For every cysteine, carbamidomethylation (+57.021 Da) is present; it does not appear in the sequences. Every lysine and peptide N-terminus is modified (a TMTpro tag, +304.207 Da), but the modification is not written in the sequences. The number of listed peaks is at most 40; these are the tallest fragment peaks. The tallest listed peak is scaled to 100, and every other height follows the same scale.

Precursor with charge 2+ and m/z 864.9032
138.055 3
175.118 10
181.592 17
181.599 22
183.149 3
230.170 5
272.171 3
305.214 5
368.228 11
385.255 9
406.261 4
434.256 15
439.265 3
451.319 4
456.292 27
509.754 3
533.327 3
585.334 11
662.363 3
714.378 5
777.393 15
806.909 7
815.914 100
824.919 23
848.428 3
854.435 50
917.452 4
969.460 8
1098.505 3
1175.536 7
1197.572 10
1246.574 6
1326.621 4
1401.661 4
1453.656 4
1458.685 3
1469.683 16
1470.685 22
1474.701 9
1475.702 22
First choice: EVEDAS(+79.97)EEAPLR (prob. 99%)
Modifications: phosphorylation on S6
Chemical formula: C63[13C]7H115N16[15N]2O30P
Monoisotopic mass: 1727.7940 Da
Matched intensity: 64%
Backbone bonds with an ion: 10 of 11
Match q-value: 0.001
Protein: Sarcalumenin (Srl, Q7TQ48)
Protein's organism: Mus musculus
Measured neutral mass: 1727.792 Da
Peptide ends: one end was not made by the enzyme
Fragment assignments: 175.12 y1+ | 385.26 y3+ | 456.29 y4+ | 585.33 y5+ | 714.38 y6+ | 434.26 b1+ | 533.33 b2+ | 662.36 b3+ | 777.39 b4+ | 848.43 b5+ | 368.23 y3-NH3+ | 439.27 y4-NH3+ | 854.44 y8-H3PO4+ | 969.46 y9-H3PO4+ | 1098.51 y10-H3PO4+ | 1197.57 y11-H3PO4+ | 917.45 b6-H3PO4+ | 1175.54 b8-H3PO4+ | 1246.57 b9-H3PO4+ | 406.26 a1+ | 815.91 parent-H3PO4++ | 305.21 cleaved tag

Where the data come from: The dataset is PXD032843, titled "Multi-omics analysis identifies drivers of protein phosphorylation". Biological source: Mus musculus. Sample details: strain: Collaborative Cross strains (mixed in multiplex); material: heart; treatment: fasted 6 hours; extract: Fe-NTA phosphopeptide enrichment; multiplexed samples: male and female mice of 58 Collaborative Cross strains plus pooled reference. Digestion of the proteins employed trypsin. Tandem mass spectra were obtained by HCD.